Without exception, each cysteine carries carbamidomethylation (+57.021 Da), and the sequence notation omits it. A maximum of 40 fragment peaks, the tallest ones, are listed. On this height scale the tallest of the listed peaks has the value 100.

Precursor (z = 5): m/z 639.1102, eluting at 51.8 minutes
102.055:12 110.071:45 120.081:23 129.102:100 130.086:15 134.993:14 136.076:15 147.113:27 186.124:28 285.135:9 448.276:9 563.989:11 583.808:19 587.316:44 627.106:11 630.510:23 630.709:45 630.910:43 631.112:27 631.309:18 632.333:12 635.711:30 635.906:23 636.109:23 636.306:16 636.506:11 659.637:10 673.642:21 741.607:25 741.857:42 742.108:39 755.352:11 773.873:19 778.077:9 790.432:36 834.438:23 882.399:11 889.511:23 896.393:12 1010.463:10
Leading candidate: (carb)-GKWERPFEVKDTEEEDFHVDQVTTVK
Probability correct: 0.90
Modifications: carbamylation on the N-terminus
Elemental formula: C141H211N37O48
Theoretical neutral mass: 3190.5207 Da
Backbone bonds with an ion: 6 of 25
From protein: Alpha-1-antitrypsin (SERPINA1, P01009)
Position in protein: 216-241
Protein's organism: Homo sapiens
Measured neutral mass: 3190.515 Da
Peaks accounted for:
ion	m/z
y_1	147.113
y_4	448.276
y_7	790.432
y_10^2	587.316
y_13^2	773.873
b_16^3	673.642
b_21^3	882.399
y_1-H2O	129.102
y_1-NH3	130.086
prec-NH3^5	635.711
immonium E	102.055
immonium H	110.071
immonium F	120.081
prec-NH3^5 M+1	635.906
prec-NH3^5 M+2	636.109
prec-NH3^5 M+3	636.306

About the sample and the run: organism=Homo sapiens. The peptides result from digestion with trypsin. Fragmentation used: HCD.